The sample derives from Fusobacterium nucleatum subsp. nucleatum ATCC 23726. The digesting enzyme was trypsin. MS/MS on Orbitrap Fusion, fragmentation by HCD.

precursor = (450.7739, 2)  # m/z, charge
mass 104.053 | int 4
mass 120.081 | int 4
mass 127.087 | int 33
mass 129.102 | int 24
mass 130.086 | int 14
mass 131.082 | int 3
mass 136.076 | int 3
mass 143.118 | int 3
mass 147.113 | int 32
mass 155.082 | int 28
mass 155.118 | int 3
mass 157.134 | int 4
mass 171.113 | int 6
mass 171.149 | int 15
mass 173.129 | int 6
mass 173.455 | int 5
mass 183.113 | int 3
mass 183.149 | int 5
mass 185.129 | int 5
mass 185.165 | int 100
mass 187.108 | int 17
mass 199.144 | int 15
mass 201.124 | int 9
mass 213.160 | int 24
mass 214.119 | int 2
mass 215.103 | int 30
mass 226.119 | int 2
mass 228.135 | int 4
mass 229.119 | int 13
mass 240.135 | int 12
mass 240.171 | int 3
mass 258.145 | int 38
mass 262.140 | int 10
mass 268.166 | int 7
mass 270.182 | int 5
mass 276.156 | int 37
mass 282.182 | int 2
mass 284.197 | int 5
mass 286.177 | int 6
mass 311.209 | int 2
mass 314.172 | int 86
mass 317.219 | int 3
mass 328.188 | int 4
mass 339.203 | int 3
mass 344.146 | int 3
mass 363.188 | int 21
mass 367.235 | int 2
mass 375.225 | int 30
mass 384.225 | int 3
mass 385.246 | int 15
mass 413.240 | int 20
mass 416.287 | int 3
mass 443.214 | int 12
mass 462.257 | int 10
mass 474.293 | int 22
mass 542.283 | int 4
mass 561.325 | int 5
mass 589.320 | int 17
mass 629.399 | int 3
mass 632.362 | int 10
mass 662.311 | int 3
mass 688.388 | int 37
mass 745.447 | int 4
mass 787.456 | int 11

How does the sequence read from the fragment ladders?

At charge 2+, a precursor m/z of 450.7739 gives a neutral mass of 899.533 Da.

The y ions, taken from the C-terminus, build up from water plus a proton (19.018):
y1 147.113: +128.095 = K
y2 276.156: +129.043 = E
y3 375.225: +99.069 = V
y4 474.293: +99.068 = V
y5 589.320: +115.027 = D
y6 688.388: +99.068 = V
y7 787.456: +99.068 = V
Delta mass, final y ion to intact peptide (MH+): 113.08 = L/I

The sequence assigned to this spectrum is IVVDVVEK, and its computed mass is 899.533 Da. Telling L from I takes more than these masses.

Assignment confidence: 99%
Peak identities:
ion	m/z
a2	185.165
internal VVD	314.172
y2-18	258.145
y2	276.156
y6	688.388
y1	147.113
internal VD	215.103
y3	375.225
b2	213.160
y1-18	129.102
y4	474.293
internal VVDV	413.240
y5	589.320
internal VD-28	187.108
internal VV	199.144
internal VV-28	171.149
y1-17	130.086
internal VE	229.119
internal DVVE	443.214
y7	787.456
internal VE-28	201.124
internal VVE	328.188